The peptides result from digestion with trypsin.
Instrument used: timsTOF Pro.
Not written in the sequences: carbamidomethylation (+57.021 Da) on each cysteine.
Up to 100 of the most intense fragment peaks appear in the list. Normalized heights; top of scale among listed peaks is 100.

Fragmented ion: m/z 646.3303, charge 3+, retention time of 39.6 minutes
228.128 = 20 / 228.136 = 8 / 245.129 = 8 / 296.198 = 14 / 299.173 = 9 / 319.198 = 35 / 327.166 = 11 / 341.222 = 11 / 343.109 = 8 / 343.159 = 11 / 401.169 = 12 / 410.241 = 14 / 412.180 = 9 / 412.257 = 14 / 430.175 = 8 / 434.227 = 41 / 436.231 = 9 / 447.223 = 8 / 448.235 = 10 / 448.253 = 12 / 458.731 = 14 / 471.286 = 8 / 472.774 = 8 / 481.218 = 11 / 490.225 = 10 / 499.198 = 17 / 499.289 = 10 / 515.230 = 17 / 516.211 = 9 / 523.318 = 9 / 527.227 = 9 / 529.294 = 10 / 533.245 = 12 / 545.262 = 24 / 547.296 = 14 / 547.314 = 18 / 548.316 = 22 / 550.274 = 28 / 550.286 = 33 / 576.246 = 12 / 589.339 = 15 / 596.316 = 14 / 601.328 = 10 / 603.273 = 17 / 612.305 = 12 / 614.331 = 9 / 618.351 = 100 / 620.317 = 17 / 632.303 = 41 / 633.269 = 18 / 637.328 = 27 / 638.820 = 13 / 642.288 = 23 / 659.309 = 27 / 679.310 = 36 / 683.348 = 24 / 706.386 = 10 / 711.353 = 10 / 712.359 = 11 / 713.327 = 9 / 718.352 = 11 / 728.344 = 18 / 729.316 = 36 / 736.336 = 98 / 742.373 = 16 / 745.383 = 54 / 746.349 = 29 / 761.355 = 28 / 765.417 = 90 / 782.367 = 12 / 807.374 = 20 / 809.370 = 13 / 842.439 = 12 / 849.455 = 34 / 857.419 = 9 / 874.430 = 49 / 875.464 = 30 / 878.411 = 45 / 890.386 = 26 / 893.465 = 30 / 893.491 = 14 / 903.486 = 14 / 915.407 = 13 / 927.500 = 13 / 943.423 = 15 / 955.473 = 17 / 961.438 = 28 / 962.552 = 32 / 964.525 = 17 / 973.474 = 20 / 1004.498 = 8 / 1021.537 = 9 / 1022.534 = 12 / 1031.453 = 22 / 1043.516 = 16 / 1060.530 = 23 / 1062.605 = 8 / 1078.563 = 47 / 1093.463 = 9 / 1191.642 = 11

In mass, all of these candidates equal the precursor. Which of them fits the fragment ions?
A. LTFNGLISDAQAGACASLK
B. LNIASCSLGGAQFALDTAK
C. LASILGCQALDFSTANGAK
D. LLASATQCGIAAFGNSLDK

Best fit: B

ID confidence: 99%
Fragment ions:
ion	m/z
b2	228.136
NIA internal	299.173
y3	319.198
b3	341.222
b4	412.257
y4	434.227
FALD internal	447.223
b5	499.289
y5-H2O	529.294
y5	547.314
y12++	596.316
y6-NH3	601.328
y6	618.351
b6-NH3	642.288
b6	659.309
y14-NH3++	711.353
b7-H2O	728.344
b7-NH3	729.316
b7	746.349
y7	765.417
y8-H2O	875.464
y8	893.465
b10-H2O	955.473
y9	964.525
b10	973.474
y10-NH3	1004.498
y10	1021.537
y10 13C	1022.534
y11-H2O	1060.530
y11	1078.563
y12	1191.642